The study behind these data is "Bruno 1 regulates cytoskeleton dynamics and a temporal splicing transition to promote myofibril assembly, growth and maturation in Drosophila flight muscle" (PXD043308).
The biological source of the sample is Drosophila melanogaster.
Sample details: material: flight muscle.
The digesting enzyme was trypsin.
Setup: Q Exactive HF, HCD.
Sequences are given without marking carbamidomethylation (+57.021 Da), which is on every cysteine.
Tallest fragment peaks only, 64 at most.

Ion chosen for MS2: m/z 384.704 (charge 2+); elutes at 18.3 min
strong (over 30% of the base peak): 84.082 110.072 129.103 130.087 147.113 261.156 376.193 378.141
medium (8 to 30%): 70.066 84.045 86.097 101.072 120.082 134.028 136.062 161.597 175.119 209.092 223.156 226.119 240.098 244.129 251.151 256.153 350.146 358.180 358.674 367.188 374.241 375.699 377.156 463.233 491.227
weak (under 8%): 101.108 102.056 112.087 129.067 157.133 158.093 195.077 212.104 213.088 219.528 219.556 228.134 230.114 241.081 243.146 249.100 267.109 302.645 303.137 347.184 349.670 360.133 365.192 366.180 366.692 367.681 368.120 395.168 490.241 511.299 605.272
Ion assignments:
84.045,immonium E-18
84.082,immonium K-17
86.097,immonium L/I
101.072,int(GA-28)
101.108,immonium K
102.056,a1
110.072,immonium H
129.067,int(GA)
129.103,y1-18
130.087,y1-17
147.113,y1
223.156,int(HI-28)
228.134,int(IN)
230.114,a3
240.098,b3-18
243.146,y2-18
244.129,y2-17
251.151,int(HI)
256.153,y4^2
261.156,y2
302.645,b6-18^2
303.137,b6-17^2
365.192,int(HIN)
374.241,y3
375.699,p-18^2
376.193,p-17^2
377.156,b4-18
395.168,b4
490.241,b5-18
511.299,y4
605.272,b6-17
Putative peptide: EGAHINK
Posterior probability: 0.95
Alternative assignments: none close
Modified residues: none
Monoisotopic mass: 767.3926 Da
Share of listed intensity explained: 68%
Backbone bonds with an ion: 4 of 6
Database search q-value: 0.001
Taxon: Drosophila melanogaster
Neutral mass: 767.393 Da